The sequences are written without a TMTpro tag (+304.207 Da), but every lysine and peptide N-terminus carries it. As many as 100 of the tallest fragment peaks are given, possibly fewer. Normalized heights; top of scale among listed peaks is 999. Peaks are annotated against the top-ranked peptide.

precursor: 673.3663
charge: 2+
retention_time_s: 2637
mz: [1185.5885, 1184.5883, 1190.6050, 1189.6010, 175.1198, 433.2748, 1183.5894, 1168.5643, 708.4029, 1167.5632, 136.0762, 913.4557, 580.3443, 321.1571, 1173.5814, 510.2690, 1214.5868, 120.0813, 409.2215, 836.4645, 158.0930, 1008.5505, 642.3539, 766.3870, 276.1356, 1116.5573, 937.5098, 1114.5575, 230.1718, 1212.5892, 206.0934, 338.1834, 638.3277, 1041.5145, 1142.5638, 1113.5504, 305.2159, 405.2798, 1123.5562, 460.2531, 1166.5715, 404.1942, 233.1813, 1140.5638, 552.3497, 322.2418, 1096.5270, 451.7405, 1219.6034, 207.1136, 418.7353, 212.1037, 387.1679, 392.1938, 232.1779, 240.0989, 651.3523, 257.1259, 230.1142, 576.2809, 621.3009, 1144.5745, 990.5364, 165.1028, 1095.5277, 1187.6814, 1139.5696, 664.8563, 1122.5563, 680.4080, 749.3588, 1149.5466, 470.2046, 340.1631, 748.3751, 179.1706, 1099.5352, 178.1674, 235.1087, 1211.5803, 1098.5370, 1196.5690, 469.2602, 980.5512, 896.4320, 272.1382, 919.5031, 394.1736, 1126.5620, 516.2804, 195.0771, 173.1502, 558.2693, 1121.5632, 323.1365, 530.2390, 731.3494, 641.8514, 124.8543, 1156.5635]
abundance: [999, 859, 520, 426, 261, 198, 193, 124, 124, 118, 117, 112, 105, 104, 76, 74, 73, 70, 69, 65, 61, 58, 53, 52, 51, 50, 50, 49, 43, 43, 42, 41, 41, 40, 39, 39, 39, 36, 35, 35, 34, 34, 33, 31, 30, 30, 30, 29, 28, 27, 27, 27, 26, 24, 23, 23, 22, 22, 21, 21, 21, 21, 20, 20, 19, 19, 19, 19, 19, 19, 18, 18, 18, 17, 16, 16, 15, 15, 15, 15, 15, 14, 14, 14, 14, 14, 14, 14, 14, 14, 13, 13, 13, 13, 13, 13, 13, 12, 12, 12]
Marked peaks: 175.1198 [y1 +R] | 338.1834 [y2 +Y] | 409.2215 [y3 +A] | 510.2690 [y4 +T] | 638.3277 [y5 +Q] | 766.3870 [y6 +Q] | 913.4557 [y7 +F] | 433.2748 [b1 +Q] | 580.3443 [b2 +F] | 708.4029 [b3 +Q] | 836.4645 [b4 +Q] | 937.5098 [b5 +T] | 1008.5505 [b6 +A] | 158.0930 [y1-NH3] | 321.1571 [y2-NH3] | 392.1938 [y3-NH3] | 621.3009 [y5-NH3] | 748.3751 [y6-H2O] | 749.3588 [y6-NH3] | 896.4320 [y7-NH3] | 919.5031 [b5-H2O] | 990.5364 [b6-H2O] | 405.2798 [a1] | 552.3497 [a2] | 680.4080 [a3] | 980.5512 [a6] | 664.8563 [precursor-NH3²⁺] | 404.1942 [int(FQQ)] | 120.0813 [imm(F)] | 136.0762 [imm(Y)] | 305.2159 [whole tag]
Proposed peptides:
1. QFQQTAYR (confidence 0.99)
Theoretical neutral mass: 1344.7111 Da | Precursor mass error: +5.2 ppm | Share of listed intensity explained: 28% | Bonds covered: 7 of 7 | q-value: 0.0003 | From protein: Ras-specific guanine nucleotide-releasing factor 2 (Rasgrf2, P70392) | Location: 1146-1153 | Species: Mus musculus | Order taken from the database: none

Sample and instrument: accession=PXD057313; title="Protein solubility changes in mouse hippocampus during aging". The sample was prepared from Mus musculus. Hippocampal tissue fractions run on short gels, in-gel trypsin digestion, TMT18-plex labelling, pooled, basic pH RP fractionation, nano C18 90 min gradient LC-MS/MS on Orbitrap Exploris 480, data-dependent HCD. Experimental condition: run type: fraction series; material: hippocampus; fraction: 40. The digest was prepared with trypsin. Setup: Orbitrap Exploris 480, HCD.